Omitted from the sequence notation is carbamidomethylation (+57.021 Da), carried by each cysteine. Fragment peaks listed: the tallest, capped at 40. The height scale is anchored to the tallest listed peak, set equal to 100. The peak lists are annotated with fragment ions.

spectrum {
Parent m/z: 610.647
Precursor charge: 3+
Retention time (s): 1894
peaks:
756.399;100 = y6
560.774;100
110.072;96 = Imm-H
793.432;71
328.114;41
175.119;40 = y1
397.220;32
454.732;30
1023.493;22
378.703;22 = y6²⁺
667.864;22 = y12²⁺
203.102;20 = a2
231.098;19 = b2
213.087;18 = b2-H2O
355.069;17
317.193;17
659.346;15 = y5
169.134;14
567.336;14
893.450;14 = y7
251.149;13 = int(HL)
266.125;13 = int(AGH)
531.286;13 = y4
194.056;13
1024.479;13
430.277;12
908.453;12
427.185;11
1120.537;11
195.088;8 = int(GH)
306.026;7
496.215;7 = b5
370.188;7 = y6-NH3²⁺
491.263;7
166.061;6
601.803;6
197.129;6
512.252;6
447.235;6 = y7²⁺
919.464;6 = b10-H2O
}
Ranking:
1. TEAGHLAGTVHPQLQDR, probability 0.90
Modifications: none; Formula: C77H124N26O26; Calculated monoisotopic mass: 1828.9180 Da; Matched intensity: 48%; Backbone bonds with an ion: 7 of 16; Species: Homo sapiens; Order not shown by the fragments: T1-E2, A3-H5, L6-V10, L14-D16

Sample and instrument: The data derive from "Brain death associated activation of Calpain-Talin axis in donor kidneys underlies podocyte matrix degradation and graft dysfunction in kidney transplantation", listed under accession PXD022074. Material from Homo sapiens was analysed. Sample details: run type: fraction series; material: kidney cortex biopsy, pooled; fraction: gel slice 16. The proteins underwent trypsin digestion. Note that the instrument was Q Exactive HF.